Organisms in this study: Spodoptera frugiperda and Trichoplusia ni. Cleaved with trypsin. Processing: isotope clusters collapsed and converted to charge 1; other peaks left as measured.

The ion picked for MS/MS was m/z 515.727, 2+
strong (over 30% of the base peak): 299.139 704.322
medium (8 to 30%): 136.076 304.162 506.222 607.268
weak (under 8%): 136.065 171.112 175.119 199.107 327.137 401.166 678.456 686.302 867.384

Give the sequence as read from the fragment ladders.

Precursor (2+) at m/z 515.727: neutral mass 1029.439 Da.

Start at 19.018 (water plus a proton) and follow the y series from the C-terminus:
y1 175.119: +156.101 = R
y2 304.162: +129.043 = E
y4 506.222: +202.060 = a gap consistent with A + M, or D + S
y5 607.268: +101.046 = T
y6 704.322: +97.054 = P
y7 867.384: +163.062 = Y
What is left from the last y ion to MH+: 163.06 = Y

Putting the steps together: YYPT[gap 202.060]ER. This is not a full sequence.

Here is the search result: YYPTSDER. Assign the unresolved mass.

202.060 = SD (calculated 202.059)
Peptide mass: 1029.440 Da (calculated).

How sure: 99%
Ion assignments: 136.076 immonium Y; 171.112 int PT-CO; 175.119 y1+; 199.107 int PT; 299.139 a2+; 304.162 y2+; 327.137 b2+; 401.166 int PTSD; 506.222 y4+; 607.268 y5+; 704.322 y6+; 867.384 y7+